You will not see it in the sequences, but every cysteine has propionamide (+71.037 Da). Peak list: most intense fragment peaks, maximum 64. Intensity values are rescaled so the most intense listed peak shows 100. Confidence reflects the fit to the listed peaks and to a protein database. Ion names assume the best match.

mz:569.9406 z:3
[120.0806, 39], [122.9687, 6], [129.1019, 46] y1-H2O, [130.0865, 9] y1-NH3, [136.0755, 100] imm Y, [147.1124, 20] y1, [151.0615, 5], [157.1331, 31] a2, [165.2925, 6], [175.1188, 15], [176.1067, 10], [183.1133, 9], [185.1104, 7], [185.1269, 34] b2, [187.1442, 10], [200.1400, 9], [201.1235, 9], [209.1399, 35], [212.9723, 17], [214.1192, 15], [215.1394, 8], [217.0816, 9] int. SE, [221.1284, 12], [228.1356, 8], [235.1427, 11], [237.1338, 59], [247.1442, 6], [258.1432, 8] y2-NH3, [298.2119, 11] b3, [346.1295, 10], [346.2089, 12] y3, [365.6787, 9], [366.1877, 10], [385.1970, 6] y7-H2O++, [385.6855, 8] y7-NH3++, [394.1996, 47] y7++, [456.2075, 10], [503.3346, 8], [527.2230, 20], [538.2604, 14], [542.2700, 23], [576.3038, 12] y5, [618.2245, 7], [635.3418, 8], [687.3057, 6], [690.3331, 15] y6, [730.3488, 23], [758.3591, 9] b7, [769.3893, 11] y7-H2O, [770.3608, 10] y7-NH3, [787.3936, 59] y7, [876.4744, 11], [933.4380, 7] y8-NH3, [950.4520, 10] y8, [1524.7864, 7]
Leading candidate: ALLDSEEYPNTEAQK (very strong, 99%)
Mods: none
Formula: C73H114N18O29
Share of listed intensity explained: 51%
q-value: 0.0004
From protein: Thiopurine S-methyltransferase (TPMT, Q17QQ2)
Residues: 6-20
Organism: Bos taurus
Residues whose order the peaks leave open: A1-L2, D4-E7, T11-E12, A13-Q14

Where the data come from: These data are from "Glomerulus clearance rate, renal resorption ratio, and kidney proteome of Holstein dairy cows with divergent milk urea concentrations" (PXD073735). Sampled organism(s): Bos taurus. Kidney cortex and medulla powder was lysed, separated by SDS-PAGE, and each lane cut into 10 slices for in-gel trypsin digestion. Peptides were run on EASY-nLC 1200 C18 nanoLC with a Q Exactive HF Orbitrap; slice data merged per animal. Sample conditions: strain: German Holstein; material: kidney cortex and medulla; medium: total mixed ration, 15% crude protein. The protease used was trypsin. Data acquired on Q Exactive HF.